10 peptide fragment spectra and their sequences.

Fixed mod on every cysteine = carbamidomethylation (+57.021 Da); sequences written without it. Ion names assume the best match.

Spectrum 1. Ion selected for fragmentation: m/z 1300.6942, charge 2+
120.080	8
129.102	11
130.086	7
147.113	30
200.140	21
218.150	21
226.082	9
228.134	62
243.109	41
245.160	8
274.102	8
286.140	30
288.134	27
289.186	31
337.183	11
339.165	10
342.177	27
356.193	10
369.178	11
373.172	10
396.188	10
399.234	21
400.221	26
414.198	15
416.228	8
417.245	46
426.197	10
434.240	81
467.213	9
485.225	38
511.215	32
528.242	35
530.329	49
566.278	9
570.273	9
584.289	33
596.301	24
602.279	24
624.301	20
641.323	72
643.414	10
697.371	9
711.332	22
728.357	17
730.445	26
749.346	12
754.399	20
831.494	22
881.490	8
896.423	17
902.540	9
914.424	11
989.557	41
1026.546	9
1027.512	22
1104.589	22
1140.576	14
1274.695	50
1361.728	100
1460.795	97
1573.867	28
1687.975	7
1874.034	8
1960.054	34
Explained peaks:
* 147.113 = y1 +K
* 218.150 = y2 +A
* 289.186 = y3 +A
* 417.245 = y4 +Q
* 530.329 = y5 +I
* 643.414 = y6 +L
* 730.445 = y7 +S
* 831.494 = y8 +T
* 989.557 = y10 +SA
* 1104.589 = y11 +D
* 1274.695 = y13 +GL
* 1361.728 = y14 +S
* 1460.795 = y15 +V
* 1573.867 = y16 +I
* 1960.054 = y20
* 286.140 = b3 +ADV
* 414.198 = b4 +Q
* 528.242 = b5 +N
* 641.323 = b6 +I
* 728.357 = b7 +S
* 914.424 = b9 +GE
* 1027.512 = b10 +L
* 129.102 = y1-H2O
* 130.086 = y1-NH3
* 200.140 = y2-H2O
* 399.234 = y4-H2O
* 400.221 = y4-NH3
* 396.188 = b4-H2O
* 511.215 = b5-NH3
* 624.301 = b6-NH3
* 711.332 = b7-NH3
* 228.134 = internal VQ
* 243.109 = internal QN
* 274.102 = internal SGE
* 342.177 = internal VQN
* 356.193 = internal QNI
* 373.172 = internal SGLD
Call: ADVQNISGELIVSGLDSATSLIQAAK (confident, 99%)
Modified residues: none
Elemental formula: C111H190N30O41
Calculated mass: 2599.3705 Da
Bond coverage: 20 of 25

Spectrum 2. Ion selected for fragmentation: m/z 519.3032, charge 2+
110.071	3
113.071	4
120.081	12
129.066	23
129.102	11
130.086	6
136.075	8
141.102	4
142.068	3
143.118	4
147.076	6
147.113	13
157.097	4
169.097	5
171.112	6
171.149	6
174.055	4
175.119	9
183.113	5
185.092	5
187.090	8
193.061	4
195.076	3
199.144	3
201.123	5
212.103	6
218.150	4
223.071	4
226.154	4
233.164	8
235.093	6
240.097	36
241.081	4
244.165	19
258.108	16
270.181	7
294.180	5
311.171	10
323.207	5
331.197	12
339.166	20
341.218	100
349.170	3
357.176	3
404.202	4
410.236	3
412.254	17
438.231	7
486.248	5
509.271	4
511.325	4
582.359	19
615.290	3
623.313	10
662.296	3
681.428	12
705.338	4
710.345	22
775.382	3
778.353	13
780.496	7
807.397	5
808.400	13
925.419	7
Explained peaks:
* 147.113 = y1 +K
* 244.165 = y2 +P
* 341.218 = y3 +P
* 412.254 = y4 +A
* 511.325 = y5 +V
* 582.359 = y6 +A
* 681.428 = y7 +V
* 780.496 = y8 +V
* 258.108 = b2 +EQ
* 357.176 = b3 +V
* 129.102 = y1-H2O
* 130.086 = y1-NH3
* 226.154 = y2-H2O
* 323.207 = y3-H2O
* 240.097 = b2-H2O
* 241.081 = b2-NH3
* 339.166 = b3-H2O
* 438.231 = b4-H2O
* 509.271 = b5-H2O
* 141.102 = internal AP-CO
* 143.118 = internal VA-CO
* 169.097 = internal AP
* 171.112 = internal VA
* 171.149 = internal VV-CO
* 199.144 = internal VV
* 270.181 = internal VVA
Call: EQVVAVAPPK (confident, 99%)
Modified residues: none
Elemental formula: C47H80N12O14
Calculated mass: 1036.5917 Da
Bond coverage: 8 of 9

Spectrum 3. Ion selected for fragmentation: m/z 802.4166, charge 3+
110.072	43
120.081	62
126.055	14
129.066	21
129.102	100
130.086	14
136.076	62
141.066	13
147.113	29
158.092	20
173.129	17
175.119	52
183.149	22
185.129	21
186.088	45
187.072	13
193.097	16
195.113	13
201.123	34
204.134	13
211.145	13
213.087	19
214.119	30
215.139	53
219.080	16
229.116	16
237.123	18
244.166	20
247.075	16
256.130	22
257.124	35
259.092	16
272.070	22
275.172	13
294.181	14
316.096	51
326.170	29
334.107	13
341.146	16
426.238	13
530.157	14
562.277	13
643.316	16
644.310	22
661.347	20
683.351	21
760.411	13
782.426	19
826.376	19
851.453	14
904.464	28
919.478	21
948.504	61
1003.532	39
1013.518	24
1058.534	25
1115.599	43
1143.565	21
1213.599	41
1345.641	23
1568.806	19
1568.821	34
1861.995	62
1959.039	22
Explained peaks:
* 175.119 = y1 +R
* 683.351 = y6
* 919.478 = y8 +HV
* 1115.599 = y10 +PV
* 1568.821 = y14
* 1861.995 = y17 +PPV
* 1959.039 = y18 +P
* 247.075 = b2 +DM
* 334.107 = b3 +S
* 158.092 = y1-NH3
* 316.096 = b3-H2O
* 1058.534 = b20-H2O++
* 219.080 = a2
* 294.181 = internal PPV
* 341.146 = internal PNE
* 110.072 = Imm-H
Call: DMSIPPPVPNEIPVHVGEQPPR (fairly confident, 90%)
Modified residues: none
Elemental formula: C107H169N29O32S
Calculated mass: 2404.2209 Da
Bond coverage: 9 of 21

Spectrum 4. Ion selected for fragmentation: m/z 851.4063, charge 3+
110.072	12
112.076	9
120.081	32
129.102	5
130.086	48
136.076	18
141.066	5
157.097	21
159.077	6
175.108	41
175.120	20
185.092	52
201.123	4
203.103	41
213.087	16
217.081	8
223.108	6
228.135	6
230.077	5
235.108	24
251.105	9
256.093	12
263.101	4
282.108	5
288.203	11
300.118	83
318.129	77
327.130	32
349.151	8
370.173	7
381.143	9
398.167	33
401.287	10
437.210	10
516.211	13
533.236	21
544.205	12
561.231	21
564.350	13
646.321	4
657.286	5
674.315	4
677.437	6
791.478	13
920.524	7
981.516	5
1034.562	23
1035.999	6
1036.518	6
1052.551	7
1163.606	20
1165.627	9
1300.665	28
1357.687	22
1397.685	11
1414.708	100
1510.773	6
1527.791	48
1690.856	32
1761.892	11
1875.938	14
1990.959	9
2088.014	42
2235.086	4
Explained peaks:
* 175.120 = y1 +R
* 288.203 = y2 +I
* 401.287 = y3 +I
* 564.350 = y4 +Y
* 677.437 = y5 +L
* 791.478 = y6 +N
* 920.524 = y7 +E
* 1034.562 = y8 +N
* 1163.606 = y9 +E
* 1300.665 = y10 +H
* 1357.687 = y11 +G
* 1414.708 = y12 +G
* 1527.791 = y13 +I
* 1690.856 = y14 +Y
* 1761.892 = y15 +A
* 1875.938 = y16 +N
* 1990.959 = y17 +D
* 2088.014 = y18 +P
* 2235.086 = y19 +F
* 203.103 = b2 +TT
* 318.129 = b3 +D
* 1397.685 = y12-NH3
* 1510.773 = y13-NH3
* 1035.999 = y18-NH3++
* 185.092 = b2-H2O
* 300.118 = b3-H2O
* 175.108 = a2
* 213.087 = internal PD
* 217.081 = internal TD
* 228.135 = internal NL
* 230.077 = internal DN
* 235.108 = internal AY
* 263.101 = internal DF
* 327.130 = internal PDN
* 349.151 = internal NAY
* 398.167 = internal PDNA
* 561.231 = internal PDNAY
* 674.315 = internal PDNAYI
* 110.072 = Imm-H
* 120.081 = Imm-F
* 136.076 = Imm-Y
Call: TTDFPDNAYIGGHENENLYIIR (confident, 99%)
Modified residues: none
Elemental formula: C113H166N30O38
Calculated mass: 2551.1979 Da
Bond coverage: 20 of 21

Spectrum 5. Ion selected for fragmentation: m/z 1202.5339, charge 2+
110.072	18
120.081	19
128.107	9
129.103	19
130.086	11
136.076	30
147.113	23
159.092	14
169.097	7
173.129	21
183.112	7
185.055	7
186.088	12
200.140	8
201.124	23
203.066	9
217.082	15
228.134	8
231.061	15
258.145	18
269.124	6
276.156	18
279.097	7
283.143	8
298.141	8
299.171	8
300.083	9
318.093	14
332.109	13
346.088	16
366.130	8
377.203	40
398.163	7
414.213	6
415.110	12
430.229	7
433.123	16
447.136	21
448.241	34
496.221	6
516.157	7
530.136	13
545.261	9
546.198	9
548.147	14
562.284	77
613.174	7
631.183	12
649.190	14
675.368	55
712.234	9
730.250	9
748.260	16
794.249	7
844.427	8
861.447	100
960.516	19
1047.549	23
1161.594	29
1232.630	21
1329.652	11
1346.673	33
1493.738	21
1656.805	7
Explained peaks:
* 147.113 = y1 +K
* 276.156 = y2 +E
* 377.203 = y3 +T
* 448.241 = y4 +A
* 562.284 = y5 +N
* 675.368 = y6 +L
* 861.447 = y7 +W
* 960.516 = y8 +V
* 1047.549 = y9 +S
* 1161.594 = y10 +N
* 1232.630 = y11 +A
* 1346.673 = y12 +N
* 1493.738 = y13 +F
* 1656.805 = y14 +Y
* 201.124 = b2 +VT
* 748.260 = b7
* 129.103 = y1-H2O
* 130.086 = y1-NH3
* 258.145 = y2-H2O
* 430.229 = y4-H2O
* 545.261 = y5-NH3
* 844.427 = y7-NH3
* 1329.652 = y12-NH3
* 183.112 = b2-H2O
* 298.141 = b3-H2O
* 730.250 = b7-H2O
* 173.129 = a2
* 185.055 = internal DS-H2O
* 186.088 = internal NA
* 200.140 = internal LN-CO
* 203.066 = internal DS
* 217.082 = internal TD
* 228.134 = internal LN
* 231.061 = internal DD
* 279.097 = internal DY
* 299.171 = internal LNA
* 300.083 = internal DDS-H2O
* 318.093 = internal DDS
* 332.109 = internal TDD
* 346.088 = internal DDD
* 366.130 = internal SDY
* 414.213 = internal WLN
* 433.123 = internal DDDS
* 447.136 = internal TDDD
* 496.221 = internal YFNA
* 120.081 = Imm-F
* 136.076 = Imm-Y
* 159.092 = Imm-W
Call: VTDDDSDYFNANSVWLNATEK (confident, 99%)
Modified residues: none
Elemental formula: C104H150N26O40
Calculated mass: 2403.0503 Da
Bond coverage: 15 of 20

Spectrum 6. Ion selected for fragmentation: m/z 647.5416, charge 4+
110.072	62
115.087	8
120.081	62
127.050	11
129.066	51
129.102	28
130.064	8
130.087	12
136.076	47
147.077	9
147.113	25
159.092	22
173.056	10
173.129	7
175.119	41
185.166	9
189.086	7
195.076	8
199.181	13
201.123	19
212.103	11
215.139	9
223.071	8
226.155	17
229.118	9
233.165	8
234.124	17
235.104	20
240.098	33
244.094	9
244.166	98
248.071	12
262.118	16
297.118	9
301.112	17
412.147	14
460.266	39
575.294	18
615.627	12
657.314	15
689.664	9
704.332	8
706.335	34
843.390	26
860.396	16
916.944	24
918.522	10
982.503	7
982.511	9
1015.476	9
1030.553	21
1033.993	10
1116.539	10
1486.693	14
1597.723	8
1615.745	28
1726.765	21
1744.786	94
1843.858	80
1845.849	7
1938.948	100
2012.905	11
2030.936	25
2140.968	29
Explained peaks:
* 175.119 = y1 +R
* 460.266 = y3 +WV
* 575.294 = y4 +D
* 706.335 = y5 +M
* 843.390 = y6 +H
* 1486.693 = y11
* 1615.745 = y12 +E
* 1843.858 = y14 +VE
* 1015.476 = y15++ +W
* 1597.723 = y12-H2O
* 2012.905 = y15-NH3
* 2140.968 = y16-NH3
* 240.098 = b2-H2O
* 297.118 = b3-H2O
* 412.147 = b4-H2O
* 173.056 = internal GD
* 201.123 = internal VE-CO
* 229.118 = internal VE
* 244.094 = internal DQ
* 301.112 = internal QGD
* 110.072 = Imm-H
* 159.092 = Imm-W
Call: EQGDQWVEENRLEMHMDWVR (fairly confident, 90%)
Modified residues: none
Elemental formula: C110H163N33O36S2
Calculated mass: 2586.1380 Da
Bond coverage: 9 of 19

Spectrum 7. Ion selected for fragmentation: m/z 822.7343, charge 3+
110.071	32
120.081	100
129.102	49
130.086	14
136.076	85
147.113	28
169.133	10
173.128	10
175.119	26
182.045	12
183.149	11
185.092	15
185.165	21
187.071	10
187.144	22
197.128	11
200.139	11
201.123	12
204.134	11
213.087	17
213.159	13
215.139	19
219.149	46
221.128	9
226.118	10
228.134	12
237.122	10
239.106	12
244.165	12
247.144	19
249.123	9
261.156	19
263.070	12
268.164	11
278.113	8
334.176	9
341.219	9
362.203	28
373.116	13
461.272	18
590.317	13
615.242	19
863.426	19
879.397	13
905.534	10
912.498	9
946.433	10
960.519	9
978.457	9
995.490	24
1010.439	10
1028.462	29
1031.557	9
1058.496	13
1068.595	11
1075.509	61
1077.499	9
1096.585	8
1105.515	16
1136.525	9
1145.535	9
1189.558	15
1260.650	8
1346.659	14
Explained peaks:
* 147.113 = y1 +K
* 261.156 = y2 +N
* 362.203 = y3 +T
* 461.272 = y4 +V
* 590.317 = y5 +E
* 863.426 = y7 +CL
* 978.457 = y8 +D
* 1075.509 = y9 +P
* 1189.558 = y10 +N
* 247.144 = b2 +VF
* 334.176 = b3 +S
* 912.498 = b9
* 129.102 = y1-H2O
* 130.086 = y1-NH3
* 1096.585 = b11-H2O
* 219.149 = a2
* 173.128 = internal SI-CO
* 185.092 = internal PD-CO
* 187.144 = internal IT-CO
* 197.128 = internal IT-H2O
* 201.123 = internal SI
* 213.087 = internal PD
* 215.139 = internal IT
* 278.113 = internal YN
* 373.116 = internal PDC
* 615.242 = internal PDCLE
* 110.071 = Imm-H
* 120.081 = Imm-F
* 136.076 = Imm-Y
Call: VFSIGTHGITTYNPDCLEVTNK (confident, 99%)
Modified residues: only the fixed ones
Elemental formula: C108H168N28O36S
Calculated mass: 2465.1897 Da
Bond coverage: 12 of 21

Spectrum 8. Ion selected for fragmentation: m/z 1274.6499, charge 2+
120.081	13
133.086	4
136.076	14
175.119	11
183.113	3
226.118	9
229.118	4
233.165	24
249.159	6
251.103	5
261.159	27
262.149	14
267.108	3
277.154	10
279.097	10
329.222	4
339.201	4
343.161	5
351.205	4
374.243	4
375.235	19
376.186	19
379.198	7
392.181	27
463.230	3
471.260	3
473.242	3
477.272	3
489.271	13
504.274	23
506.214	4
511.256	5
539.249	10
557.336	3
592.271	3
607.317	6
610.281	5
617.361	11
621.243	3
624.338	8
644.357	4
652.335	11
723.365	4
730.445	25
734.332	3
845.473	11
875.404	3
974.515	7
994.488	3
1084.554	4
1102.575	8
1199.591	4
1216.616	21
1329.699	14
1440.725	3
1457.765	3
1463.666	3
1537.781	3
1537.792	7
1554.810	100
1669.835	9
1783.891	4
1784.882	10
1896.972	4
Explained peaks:
* 175.119 = y1 +R
* 262.149 = y2 +S
* 375.235 = y3 +L
* 504.274 = y4 +E
* 617.361 = y5 +L
* 730.445 = y6 +L
* 845.473 = y7 +D
* 974.515 = y8 +E
* 1102.575 = y9 +Q
* 1216.616 = y10 +N
* 1329.699 = y11 +L
* 1457.765 = y12 +Q
* 1554.810 = y13 +P
* 1669.835 = y14 +D
* 1783.891 = y15 +N
* 1896.972 = y16 +L
* 261.159 = b2 +LF
* 374.243 = b3 +L
* 489.271 = b4 +D
* 652.335 = b5 +Y
* 994.488 = b8 +LND
* 1084.554 = y9-H2O
* 1199.591 = y10-NH3
* 1440.725 = y12-NH3
* 1537.781 = y13-NH3
* 471.260 = b4-H2O
* 233.165 = a2
* 624.338 = a5
* 226.118 = internal PQ
* 229.118 = internal LD
* 249.159 = internal YL-CO
* 251.103 = internal DY-CO
* 277.154 = internal YL
* 279.097 = internal DY
* 339.201 = internal PQL
* 343.161 = internal LND
* 376.186 = internal FLD
* 392.181 = internal LDY
* 539.249 = internal FLDY
* 120.081 = Imm-F
* 136.076 = Imm-Y
Call: LFLDYLNDPQLNQEDLLELSR (confident, 99%)
Modified residues: none
Elemental formula: C114H178N28O38
Calculated mass: 2547.2857 Da
Bond coverage: 19 of 20

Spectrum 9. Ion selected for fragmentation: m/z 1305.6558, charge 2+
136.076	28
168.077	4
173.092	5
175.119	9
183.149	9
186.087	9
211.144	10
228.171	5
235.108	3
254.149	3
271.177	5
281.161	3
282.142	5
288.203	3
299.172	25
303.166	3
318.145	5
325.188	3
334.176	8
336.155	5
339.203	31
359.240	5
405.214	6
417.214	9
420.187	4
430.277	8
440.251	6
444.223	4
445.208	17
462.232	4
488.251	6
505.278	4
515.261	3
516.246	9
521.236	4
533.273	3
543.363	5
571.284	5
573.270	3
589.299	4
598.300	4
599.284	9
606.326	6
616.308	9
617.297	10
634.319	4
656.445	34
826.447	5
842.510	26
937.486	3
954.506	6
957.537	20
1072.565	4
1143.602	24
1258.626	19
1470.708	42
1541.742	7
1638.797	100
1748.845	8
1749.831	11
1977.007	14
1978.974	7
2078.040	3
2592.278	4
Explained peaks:
* 175.119 = y1 +R
* 288.203 = y2 +L
* 359.240 = y3 +A
* 430.277 = y4 +A
* 543.363 = y5 +L
* 656.445 = y6 +L
* 842.510 = y8 +AD
* 957.537 = y9 +D
* 1072.565 = y10 +D
* 1143.602 = y11 +A
* 1258.626 = y12 +D
* 1470.708 = y14 +PD
* 1541.742 = y15 +A
* 1638.797 = y16 +P
* 1977.007 = y19 +PLQ
* 2078.040 = y20 +T
* 186.087 = b2 +QG
* 299.172 = b3 +I
* 462.232 = b4 +Y
* 533.273 = b5 +A
* 634.319 = b6 +T
* 1748.845 = y17-H2O
* 1749.831 = y17-NH3
* 168.077 = b2-H2O
* 281.161 = b3-H2O
* 282.142 = b3-NH3
* 444.223 = b4-H2O
* 445.208 = b4-NH3
* 515.261 = b5-H2O
* 516.246 = b5-NH3
* 616.308 = b6-H2O
* 617.297 = b6-NH3
* 826.447 = b8-H2O
* 954.506 = b9-H2O
* 271.177 = a3
* 505.278 = a5
* 606.326 = a6
* 173.092 = internal AT
* 183.149 = internal PL-CO
* 211.144 = internal PL
* 235.108 = internal YA
* 318.145 = internal YAT-H2O
* 334.176 = internal GIY
* 336.155 = internal YAT
* 339.203 = internal PLQ
* 405.214 = internal GIYA
* 440.251 = internal TPLQ
* 136.076 = Imm-Y
Call: QGIYATPLQPAPDDADDADLLAALR (confident, 99%)
Modified residues: none
Elemental formula: C114H180N30O40
Calculated mass: 2609.2973 Da
Bond coverage: 19 of 24

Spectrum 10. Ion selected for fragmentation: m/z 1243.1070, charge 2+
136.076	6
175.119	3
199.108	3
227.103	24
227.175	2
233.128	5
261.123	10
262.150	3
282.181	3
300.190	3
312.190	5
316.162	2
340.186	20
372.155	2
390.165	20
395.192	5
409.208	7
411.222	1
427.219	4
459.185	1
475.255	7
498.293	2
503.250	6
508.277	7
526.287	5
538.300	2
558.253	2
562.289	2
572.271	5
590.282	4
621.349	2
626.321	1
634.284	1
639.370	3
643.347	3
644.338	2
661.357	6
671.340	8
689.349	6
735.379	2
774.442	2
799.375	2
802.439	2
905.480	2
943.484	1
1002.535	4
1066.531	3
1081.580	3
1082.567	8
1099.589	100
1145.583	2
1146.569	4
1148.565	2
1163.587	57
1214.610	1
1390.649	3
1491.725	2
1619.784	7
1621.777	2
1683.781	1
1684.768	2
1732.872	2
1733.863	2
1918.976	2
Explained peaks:
* 175.119 = y1 +R
* 262.150 = y2 +S
* 538.300 = y4 +YL
* 799.375 = y6 +NM(ox)
* 1066.531 = y9 +PGL
* 1163.587 = y10 +P
* 1683.781 = y15
* 261.123 = b2 +YP
* 390.165 = b3 +E
* 503.250 = b4 +I
* 590.282 = b5 +S
* 689.349 = b6 +V
* 802.439 = b7 +I
* 735.379 = y6-CH4SO
* 905.480 = y8-CH4SO
* 1002.535 = y9-CH4SO
* 1099.589 = y10-CH4SO
* 1145.583 = y10-H2O
* 1146.569 = y10-NH3
* 1214.610 = y11-CH4SO
* 1491.725 = y13-CH4SO
* 1619.784 = y15-CH4SO
* 1732.872 = y16-CH4SO
* 1918.976 = y18-CH4SO
* 372.155 = b3-H2O
* 572.271 = b5-H2O
* 671.340 = b6-H2O
* 233.128 = a2
* 475.255 = a4
* 562.289 = a5
* 661.357 = a6
* 774.442 = a7
* 282.181 = internal ISV-H2O
* 300.190 = internal ISV
* 340.186 = internal PEI
* 427.219 = internal PEIS
* 526.287 = internal PEISV
* 639.370 = internal PEISVI
* 136.076 = Imm-Y
* 1733.863 = y16-CH4SO isotope
Call: YPEISVIGANYDPPGLNM(ox)YLSR (confident, 99%)
Modified residues: oxidation on M18
Elemental formula: C112H169N27O35S
Calculated mass: 2484.1995 Da
Bond coverage: 12 of 21

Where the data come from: The study's record names Spodoptera frugiperda and Trichoplusia ni. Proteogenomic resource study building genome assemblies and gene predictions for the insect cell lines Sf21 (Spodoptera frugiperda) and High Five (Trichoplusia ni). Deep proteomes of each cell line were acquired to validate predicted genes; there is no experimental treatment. Protein digestion was performed with trypsin. The peak lists were processed by MaxQuant, which moves fragments of known charge to their 1+ m/z.